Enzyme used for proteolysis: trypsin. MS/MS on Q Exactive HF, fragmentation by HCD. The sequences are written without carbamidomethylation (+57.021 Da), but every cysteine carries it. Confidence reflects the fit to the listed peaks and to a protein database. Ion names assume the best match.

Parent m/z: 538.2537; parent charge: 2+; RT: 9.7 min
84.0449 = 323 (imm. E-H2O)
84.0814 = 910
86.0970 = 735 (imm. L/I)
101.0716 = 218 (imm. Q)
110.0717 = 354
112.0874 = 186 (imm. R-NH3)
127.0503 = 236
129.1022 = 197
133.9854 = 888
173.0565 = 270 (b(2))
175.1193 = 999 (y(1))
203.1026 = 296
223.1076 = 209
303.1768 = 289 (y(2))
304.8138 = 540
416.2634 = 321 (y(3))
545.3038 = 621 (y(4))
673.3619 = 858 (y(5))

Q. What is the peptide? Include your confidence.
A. GDTEQEIQR, high, 99%